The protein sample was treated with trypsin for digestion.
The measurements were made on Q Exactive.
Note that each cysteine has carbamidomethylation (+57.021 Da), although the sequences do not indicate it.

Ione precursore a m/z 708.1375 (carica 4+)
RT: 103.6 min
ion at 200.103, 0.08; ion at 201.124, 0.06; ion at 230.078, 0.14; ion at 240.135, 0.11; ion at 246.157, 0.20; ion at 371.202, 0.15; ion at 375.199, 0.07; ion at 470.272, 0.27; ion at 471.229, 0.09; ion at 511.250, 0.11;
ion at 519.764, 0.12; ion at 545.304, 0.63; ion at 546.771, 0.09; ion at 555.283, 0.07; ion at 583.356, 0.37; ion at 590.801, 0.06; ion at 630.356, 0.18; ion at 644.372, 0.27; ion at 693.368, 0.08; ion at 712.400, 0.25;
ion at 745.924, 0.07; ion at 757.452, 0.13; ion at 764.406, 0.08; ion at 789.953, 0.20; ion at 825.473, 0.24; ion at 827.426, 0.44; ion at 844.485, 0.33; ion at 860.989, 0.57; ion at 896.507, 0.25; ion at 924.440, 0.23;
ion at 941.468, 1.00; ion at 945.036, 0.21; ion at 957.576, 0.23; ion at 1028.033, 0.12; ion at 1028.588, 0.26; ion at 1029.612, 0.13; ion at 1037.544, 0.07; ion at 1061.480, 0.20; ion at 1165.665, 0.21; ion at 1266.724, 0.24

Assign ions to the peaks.
246.157,y2
375.199,y3
545.304,y5
644.372,y6
757.452,y7
844.485,y8
957.576,y9
1165.665,y11
1266.724,y12
789.953,y15^2
825.473,y16^2
860.989,y17^2
896.507,y18^2
945.036,y19^2
630.356,y19^3
371.202,b3
470.272,b4
583.356,b5
712.400,b6
827.426,b7
941.468,b8
519.764,b9^2
555.283,b10^2
590.801,b11^2
745.924,y14-17^2
924.440,b8-17
511.250,b9-17^2
546.771,b10-17^2
1028.033,b20-18^2
200.103,AQ internal
201.124,LS internal
230.078,DN internal
240.135,PAA internal

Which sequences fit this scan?
RVDVLEDNPAAAAQITHALSLVGLEAR (0.99)

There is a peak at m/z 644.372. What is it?
The m/z 644.372 peak is y6, meaning the last 6 residues (VGLEAR), charge 1+.

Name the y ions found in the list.
y2, y3, y5, y6, y7, y8, y9, y11, y12, y15, y16, y17, y18 and y19.

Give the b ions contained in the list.
b3, b4, b5, b6, b7, b8, b9, b10 and b11.